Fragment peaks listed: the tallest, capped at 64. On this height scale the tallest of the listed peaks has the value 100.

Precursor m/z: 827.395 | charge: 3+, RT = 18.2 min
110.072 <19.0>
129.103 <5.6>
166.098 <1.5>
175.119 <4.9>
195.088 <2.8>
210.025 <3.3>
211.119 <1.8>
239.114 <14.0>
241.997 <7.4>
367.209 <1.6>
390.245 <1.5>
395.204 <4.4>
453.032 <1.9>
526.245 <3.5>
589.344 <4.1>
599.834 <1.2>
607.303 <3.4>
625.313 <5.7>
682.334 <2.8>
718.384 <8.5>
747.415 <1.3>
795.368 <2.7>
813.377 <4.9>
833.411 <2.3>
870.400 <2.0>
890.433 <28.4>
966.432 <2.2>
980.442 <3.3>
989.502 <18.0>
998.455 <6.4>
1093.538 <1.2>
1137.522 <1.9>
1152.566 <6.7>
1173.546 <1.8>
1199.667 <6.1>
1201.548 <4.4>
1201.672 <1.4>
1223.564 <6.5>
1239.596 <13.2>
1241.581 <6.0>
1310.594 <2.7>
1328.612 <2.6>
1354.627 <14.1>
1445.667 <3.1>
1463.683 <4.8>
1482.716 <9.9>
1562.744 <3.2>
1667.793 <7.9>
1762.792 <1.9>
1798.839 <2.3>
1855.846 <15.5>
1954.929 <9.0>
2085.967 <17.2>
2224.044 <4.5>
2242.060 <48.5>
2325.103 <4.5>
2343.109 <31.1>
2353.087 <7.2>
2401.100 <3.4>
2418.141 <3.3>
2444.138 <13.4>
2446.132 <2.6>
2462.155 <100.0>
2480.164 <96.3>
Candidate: HTGVMVGMGQKDSYVGDEAQSKR
Reliability: high, 99%
Modifications: none | Monoisotopic mass: 2479.1584 Da | Bonds covered: 19 of 22 | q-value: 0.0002 | Order not shown by the fragments: G3-V4, A19-Q20, S21-K22
Marked peaks: 110.072 (Imm-H), 175.119 (y1), 211.119 (a2), 239.114 (b2), 367.209 (a4), 390.245 (y3), 395.204 (b4), 526.245 (b5), 589.344 (y5), 607.303 (b6-H2O), 625.313 (b6), 682.334 (b7), 718.384 (y6), 795.368 (b8-H2O), 813.377 (b8), 833.411 (y7), 870.400 (b9), 890.433 (y8), 980.442 (b10-H2O), 989.502 (y9), 998.455 (b10), 1152.566 (y10), 1223.564 (b12-H2O), 1239.596 (y11), 1241.581 (b12), 1310.594 (b13-H2O), 1328.612 (b13), 1354.627 (y12), 1482.716 (y13), 1667.793 (y15), 1762.792 (b17), 1798.839 (y16), 1855.846 (y17), 1954.929 (y18), 2085.967 (y19), 2224.044 (y21-H2O), 2242.060 (y21), 2325.103 (y22-H2O), 2343.109 (y22), 2480.164 (precursor)

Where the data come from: The sample derives from Acanthamoeba castellanii str. Neff. Sample details: strain: Neff; material: purified mature cyst walls. Cleaved with trypsin.